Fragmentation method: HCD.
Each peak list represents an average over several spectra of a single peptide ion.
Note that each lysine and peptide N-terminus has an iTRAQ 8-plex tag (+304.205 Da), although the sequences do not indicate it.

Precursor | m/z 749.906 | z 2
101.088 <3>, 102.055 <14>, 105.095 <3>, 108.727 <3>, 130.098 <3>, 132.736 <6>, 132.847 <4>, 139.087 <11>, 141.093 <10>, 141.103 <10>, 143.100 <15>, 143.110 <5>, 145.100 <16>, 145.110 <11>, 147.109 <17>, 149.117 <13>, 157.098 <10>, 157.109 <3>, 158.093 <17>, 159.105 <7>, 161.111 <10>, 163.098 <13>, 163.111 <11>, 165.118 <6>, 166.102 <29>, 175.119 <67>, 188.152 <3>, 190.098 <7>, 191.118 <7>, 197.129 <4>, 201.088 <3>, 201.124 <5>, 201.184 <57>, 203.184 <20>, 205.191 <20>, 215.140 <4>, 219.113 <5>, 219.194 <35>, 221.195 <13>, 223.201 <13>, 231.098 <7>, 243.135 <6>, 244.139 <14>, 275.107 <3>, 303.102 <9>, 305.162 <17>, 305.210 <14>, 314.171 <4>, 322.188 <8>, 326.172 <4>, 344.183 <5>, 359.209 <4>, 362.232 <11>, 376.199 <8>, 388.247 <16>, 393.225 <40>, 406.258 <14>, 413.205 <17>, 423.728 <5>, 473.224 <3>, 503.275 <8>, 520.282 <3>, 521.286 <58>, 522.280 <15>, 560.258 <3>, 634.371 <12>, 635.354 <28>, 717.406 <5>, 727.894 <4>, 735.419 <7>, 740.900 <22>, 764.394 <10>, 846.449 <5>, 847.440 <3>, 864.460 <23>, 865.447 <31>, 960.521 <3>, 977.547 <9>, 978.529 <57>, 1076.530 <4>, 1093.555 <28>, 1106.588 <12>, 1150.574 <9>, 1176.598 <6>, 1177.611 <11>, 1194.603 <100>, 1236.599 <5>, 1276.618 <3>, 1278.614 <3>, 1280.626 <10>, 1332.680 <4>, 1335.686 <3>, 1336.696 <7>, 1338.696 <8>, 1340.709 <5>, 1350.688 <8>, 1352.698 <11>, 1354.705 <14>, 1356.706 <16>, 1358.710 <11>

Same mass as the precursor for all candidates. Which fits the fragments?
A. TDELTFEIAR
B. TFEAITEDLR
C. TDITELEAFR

C fits best. Per candidate, the matched b and y ions number 7 for A, 3 for B and 16 for C.

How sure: 99%
Assignments: 175.119 is y1, 521.286 is b2, 978.529 is y8, 393.225 is y3, 865.447 is y7, 1093.555 is y9, 635.354 is y5, 864.460 is b5, 740.900 is precursor-H2O++, 158.093 is y1-NH3, 305.162 is y2-NH3, 522.280 is b2 M+1, 305.210 is cleaved tag, 406.258 is b1, 102.055 is Imm-E, 1106.588 is b7, 634.371 is b3, 1177.611 is b8, 764.394 is y6, 977.547 is b6, 376.199 is y3-NH3, 322.188 is y2, 503.275 is b2-H2O, 735.419 is b4, 344.183 is int(ITE), 846.449 is b5-H2O, 717.406 is b4-H2O, 1076.530 is y9-NH3, 314.171 is int(LEA), 326.172 is int(ITE-H2O), 473.224 is int(TELE), 157.109 is y1-H2O, 960.521 is y8-H2O, 847.440 is y7-H2O